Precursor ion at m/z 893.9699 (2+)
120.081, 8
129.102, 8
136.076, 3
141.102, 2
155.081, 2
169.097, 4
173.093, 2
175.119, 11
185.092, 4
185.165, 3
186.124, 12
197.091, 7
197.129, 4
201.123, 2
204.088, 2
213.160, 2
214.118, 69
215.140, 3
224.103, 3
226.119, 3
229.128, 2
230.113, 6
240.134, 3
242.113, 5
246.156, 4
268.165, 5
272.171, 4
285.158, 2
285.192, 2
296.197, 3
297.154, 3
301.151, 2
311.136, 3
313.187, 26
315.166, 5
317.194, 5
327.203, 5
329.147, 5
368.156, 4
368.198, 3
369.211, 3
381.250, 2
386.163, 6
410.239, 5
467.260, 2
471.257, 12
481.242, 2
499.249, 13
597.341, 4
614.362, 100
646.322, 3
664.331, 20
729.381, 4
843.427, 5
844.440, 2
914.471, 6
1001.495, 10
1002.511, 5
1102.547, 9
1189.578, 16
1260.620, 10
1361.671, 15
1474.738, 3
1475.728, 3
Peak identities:
175.119: y1
186.124: a2
197.091: b2-17
214.118: b2
230.113: int(ASA)
285.192: a3
313.187: b3
327.203: int(NVL)
369.211: int(PSLA)
844.440: y17^2
1102.547: y11
1189.578: y12
1260.620: y13
1361.671: y14
1474.738: y15
Call: VNVLTASASANDPSLATR (confidence 90%)
Modifications: none | Calculated mass: 1785.9221 Da | Share of listed intensity explained: 39% | Bond coverage: 8 of 17 | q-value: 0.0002 | Protein: GMC oxidoreductase, putative (AFUA_3G08070, Q4WX34) | Residues the ladder does not order: A8-T17

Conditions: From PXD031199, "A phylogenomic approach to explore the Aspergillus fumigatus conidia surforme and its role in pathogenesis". Conditions of this sample: material: conidial surface peptides (trypsin shaving); medium: potato dextrose agar. Enzymatic digestion was performed using trypsin. Spectra from Q Exactive HF.